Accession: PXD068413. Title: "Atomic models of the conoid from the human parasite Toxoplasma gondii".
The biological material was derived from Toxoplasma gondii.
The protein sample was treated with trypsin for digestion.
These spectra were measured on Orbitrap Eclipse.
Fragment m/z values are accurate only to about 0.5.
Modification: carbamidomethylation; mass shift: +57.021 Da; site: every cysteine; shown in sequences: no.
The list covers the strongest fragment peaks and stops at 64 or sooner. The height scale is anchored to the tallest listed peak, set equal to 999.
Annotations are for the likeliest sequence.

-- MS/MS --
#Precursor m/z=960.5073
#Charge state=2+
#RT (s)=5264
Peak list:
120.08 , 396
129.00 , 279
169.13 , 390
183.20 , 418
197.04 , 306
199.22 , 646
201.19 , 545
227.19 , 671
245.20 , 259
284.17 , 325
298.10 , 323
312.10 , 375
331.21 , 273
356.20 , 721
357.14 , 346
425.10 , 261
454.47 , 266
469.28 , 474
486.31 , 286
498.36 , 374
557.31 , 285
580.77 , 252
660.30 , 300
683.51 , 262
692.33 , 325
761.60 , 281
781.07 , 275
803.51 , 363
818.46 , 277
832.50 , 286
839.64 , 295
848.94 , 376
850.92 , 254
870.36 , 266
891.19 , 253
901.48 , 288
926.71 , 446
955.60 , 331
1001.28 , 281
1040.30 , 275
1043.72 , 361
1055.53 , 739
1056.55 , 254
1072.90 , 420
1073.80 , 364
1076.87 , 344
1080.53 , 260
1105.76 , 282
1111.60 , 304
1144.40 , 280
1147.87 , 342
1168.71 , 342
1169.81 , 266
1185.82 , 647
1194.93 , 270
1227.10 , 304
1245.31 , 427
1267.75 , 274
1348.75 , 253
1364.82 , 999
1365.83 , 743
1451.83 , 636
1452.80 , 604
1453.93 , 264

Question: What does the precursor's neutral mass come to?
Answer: In daltons, 1919.000, from (m/z − 1.00728) × 2.

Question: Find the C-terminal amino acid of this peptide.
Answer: R = arginine.

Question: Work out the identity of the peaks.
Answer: 692.33 is y7, 839.64 is y8, 926.71 is y9, 1055.53 is y10, 1168.71 is y11, 1364.82 is y13, 1451.83 is y14, 227.19 is b2, 356.20 is b3, 469.28 is b4, 245.20 is y2-NH3, 199.22 is a2, 1267.75 is y12 or b12-H2O, 120.08 is Imm-F, 1056.55 is y10 isotope, 1169.81 is y11 isotope, 1365.83 is y13 isotope, 1452.80 is y14 isotope

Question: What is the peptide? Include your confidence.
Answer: ILEISPVLESFGNASTSR (99%)

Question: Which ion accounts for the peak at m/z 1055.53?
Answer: The ion at m/z 1055.53 is y10, corresponding to the last 10 residues (ESFGNASTSR), charge 1+.

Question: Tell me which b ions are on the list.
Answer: b2, b3 and b4.